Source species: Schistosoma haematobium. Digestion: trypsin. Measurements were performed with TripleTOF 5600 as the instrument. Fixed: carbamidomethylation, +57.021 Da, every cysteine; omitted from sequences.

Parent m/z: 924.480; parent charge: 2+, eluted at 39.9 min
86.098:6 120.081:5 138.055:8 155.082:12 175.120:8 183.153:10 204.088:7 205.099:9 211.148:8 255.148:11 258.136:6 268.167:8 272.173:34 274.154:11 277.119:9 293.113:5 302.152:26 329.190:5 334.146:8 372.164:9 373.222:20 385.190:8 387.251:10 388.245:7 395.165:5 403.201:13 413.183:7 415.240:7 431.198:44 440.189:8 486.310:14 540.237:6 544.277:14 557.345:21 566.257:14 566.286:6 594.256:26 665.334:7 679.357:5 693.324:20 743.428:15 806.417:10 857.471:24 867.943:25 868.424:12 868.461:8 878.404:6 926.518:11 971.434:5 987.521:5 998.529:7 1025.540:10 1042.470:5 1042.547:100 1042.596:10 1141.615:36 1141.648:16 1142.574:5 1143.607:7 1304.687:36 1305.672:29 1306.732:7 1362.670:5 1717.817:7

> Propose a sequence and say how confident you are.
IPGFEYVGQNWALTPR
Posterior probability: 0.99

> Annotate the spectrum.
immonium L/I 86.098; immonium F 120.081; PG internal 155.082; y1 175.120; a2 183.153; GF internal 205.099; b2 211.148; y2-NH3 255.148; b3 268.167; y2 272.173; FE internal 277.119; PGF internal 302.152; y3 373.222; b4 415.240; PGFE internal 431.198; FEY internal 440.189; y4 486.310; b5 544.277; y5 557.345; y6 743.428; b7 806.417; y7 857.471; y15²⁺ 867.943; y9-NH3 1025.540; y9 1042.547; y10 1141.615; y11 1304.687; b12 1362.670; y15-NH3 1717.817

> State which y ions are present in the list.
y1, y2, y3, y4, y5, y6, y7, y9, y10, y11 and y15.

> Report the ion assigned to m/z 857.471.
Peak m/z 857.471 -> y7: the last 7 residues (NWALTPR), charge 1+.

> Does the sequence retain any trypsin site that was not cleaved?
No, none.

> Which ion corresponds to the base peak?
m/z 1042.547 is labelled y9, which refers to the last 9 residues (GQNWALTPR), charge 1+.